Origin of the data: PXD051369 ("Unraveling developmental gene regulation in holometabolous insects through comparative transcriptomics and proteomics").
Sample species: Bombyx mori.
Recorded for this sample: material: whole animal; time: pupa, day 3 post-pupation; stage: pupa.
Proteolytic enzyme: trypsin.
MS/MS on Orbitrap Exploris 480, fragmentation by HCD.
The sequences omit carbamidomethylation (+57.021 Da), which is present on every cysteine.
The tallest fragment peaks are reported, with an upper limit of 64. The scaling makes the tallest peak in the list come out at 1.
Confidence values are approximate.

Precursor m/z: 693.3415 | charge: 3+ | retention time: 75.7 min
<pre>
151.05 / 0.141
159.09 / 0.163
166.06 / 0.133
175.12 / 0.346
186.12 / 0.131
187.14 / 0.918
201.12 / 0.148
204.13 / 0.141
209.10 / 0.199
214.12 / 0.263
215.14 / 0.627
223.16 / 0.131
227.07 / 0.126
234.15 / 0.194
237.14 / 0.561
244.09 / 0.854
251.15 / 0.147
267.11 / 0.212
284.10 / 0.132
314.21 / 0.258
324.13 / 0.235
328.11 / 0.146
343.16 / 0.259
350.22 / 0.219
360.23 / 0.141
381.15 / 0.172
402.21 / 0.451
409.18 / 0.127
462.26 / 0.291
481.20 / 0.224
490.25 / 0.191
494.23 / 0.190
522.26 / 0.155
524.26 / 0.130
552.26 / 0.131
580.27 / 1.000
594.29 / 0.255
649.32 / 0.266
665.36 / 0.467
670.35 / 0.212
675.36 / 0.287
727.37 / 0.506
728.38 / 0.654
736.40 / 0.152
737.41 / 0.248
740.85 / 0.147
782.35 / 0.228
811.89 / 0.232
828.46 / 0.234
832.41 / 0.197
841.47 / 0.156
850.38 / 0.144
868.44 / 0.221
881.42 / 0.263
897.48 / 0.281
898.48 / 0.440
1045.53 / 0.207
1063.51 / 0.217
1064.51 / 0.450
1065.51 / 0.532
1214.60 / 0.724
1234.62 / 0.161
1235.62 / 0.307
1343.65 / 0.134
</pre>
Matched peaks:
175.12: y1 +R
524.26: y3 +YW
782.35: y5 +EE
881.42: y6 +V
1214.60: y9 +PVH
1343.65: y10 +E
740.85: y11++ +H
811.89: y13++ +AA
868.44: y14++ +L
244.09: b2 +DQ
343.16: b3 +V
227.07: b2-NH3
522.26: b10-NH3++
159.09: imm(W)
Likeliest peptide: DQVLAAHEPVHVEEYWR
Est. probability: 0.99
Other candidates: none found
Elemental formula: C94H136N26O28; Calculated mass: 2077.0017 Da; Matched intensity: 22%; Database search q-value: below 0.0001; Source protein: Uncharacterized protein (778510, A0FDR2); Residues: 40-56; Species: Bombyx mori; Observed mass: 2077.003 Da; Order not shown by the fragments: D1-Q2, P9-H11, Y15-W16